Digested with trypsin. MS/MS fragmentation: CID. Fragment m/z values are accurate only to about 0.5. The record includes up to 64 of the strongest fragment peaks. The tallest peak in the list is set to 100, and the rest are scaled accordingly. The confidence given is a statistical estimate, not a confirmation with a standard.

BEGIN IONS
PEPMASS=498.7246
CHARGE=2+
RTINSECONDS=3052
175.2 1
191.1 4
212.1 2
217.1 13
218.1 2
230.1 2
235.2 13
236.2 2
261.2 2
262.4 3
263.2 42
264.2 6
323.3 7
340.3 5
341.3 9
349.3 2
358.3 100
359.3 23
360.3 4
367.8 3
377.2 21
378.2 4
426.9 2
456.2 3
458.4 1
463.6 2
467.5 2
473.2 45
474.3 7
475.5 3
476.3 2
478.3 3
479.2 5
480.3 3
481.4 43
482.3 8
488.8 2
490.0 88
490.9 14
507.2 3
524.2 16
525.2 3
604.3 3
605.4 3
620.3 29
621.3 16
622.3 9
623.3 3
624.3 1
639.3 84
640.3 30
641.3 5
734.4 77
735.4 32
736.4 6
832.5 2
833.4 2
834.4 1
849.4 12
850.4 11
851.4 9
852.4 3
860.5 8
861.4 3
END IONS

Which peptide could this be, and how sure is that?
FDNFDPNK 99%

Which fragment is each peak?
ion	m/z
y3	358.3
p-H2O^2	490.0
b5	639.3
y6	734.4
y4	473.2
b2	263.2
y6 iso1	735.4
b5 iso1	640.3
y5	620.3
b3	377.2
b4	524.2
a2	235.2
y7	849.4
y3-NH3	341.3
y4 iso1	474.3
b6	736.4
y3-H2O	340.3
b3 iso1	378.2
b4 iso1	525.2
y6^2	367.8
b4-NH3	507.2
y4-NH3	456.2
b7-NH3	833.4
a3	349.3
y2	261.2
b7-NH3 iso1	834.4

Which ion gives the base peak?
m/z 358.3, ion y3, the last 3 residues (PNK), charge 1+.